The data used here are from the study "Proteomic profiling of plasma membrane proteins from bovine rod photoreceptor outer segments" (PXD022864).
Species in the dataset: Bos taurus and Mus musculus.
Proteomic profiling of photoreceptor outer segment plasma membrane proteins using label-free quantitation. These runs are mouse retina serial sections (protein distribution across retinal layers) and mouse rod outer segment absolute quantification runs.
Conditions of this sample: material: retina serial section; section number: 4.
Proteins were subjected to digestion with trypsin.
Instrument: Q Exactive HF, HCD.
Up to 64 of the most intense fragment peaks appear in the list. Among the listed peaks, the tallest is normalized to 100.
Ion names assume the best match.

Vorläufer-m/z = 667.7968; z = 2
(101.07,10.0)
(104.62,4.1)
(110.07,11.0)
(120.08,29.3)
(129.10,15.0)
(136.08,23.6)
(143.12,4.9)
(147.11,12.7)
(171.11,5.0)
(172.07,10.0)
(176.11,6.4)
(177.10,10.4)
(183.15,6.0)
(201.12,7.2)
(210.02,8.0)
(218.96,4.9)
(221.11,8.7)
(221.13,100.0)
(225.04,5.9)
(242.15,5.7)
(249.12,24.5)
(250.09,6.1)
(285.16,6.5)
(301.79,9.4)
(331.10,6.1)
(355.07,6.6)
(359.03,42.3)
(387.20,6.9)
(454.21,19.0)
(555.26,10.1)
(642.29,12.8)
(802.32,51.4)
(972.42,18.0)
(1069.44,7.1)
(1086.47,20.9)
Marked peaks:
ion	m/z
y1	147.11
y3	454.21
y4	555.26
y5	642.29
y6	802.32
y8	972.42
y9	1086.47
b2	249.12
y1-18	129.10
y9-17	1069.44
a2	221.13
int GI-28	143.12
int GI	171.11
int NG	172.07
int NGI	285.16
F immonium	120.08
Top candidate: TFNGIC[+57.0215]STC[+57.0215]FK
Posterior probability: 99%
Competing matches: -
PTMs: carbamidomethylation on C6 and carbamidomethylation on C9; Molecular formula: C57H87N15O18S2; Monoisotopic mass: 1333.5795 Da; Precursor mass error: -0.3 ppm; Matched intensity: 65%; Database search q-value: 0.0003; Precursor neutral mass: 1333.579 Da; Residues the ladder does not order: T1-F2, G4-I5, C9-F10